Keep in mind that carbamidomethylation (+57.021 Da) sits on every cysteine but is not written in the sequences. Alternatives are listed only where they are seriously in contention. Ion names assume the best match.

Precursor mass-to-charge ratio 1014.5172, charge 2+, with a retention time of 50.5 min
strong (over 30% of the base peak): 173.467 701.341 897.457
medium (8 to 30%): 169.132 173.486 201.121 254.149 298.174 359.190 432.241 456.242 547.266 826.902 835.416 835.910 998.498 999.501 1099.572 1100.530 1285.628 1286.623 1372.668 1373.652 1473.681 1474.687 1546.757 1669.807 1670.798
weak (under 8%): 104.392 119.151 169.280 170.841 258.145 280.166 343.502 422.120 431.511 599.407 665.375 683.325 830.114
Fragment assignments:
  432.241 y(4)+
  547.266 y(5)+
  701.341 y(7)+
  897.457 y(9)+
  998.498 y(10)+
  1099.572 y(11)+
  1285.628 y(13)+
  1372.668 y(14)+
  1473.681 y(15)+
  1669.807 y(17)+
  835.416 y(17)++
  201.121 b(2)+
  359.190 b(4)+
  456.242 b(5)+
  258.145 y(2)-H2O+
  683.325 y(7)-H2O+
  826.902 y(17)-NH3++
  254.149 b(3)-H2O+
  298.174 int. PVT
  999.501 y(10)+ 13C
  1286.623 y(13)+ 13C
  1474.687 y(15)+ 13C
  1670.798 y(17)+ 13C
Call: VTASPVTSGETTPVPGDGVEK
How sure: high
Mods: none | Theoretical neutral mass: 2027.0059 Da | Mass error: +6.9 ppm | Bonds covered: 12 of 20 | Measured neutral mass: 2027.020 Da

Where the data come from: Origin (species): Labeo rohita. Sample details: material: intestine tissue; treatment: vehicle (PBS injection); time: 48 hours post infection. Proteins were cut into peptides with trypsin. These are HCD spectra acquired on Orbitrap Fusion.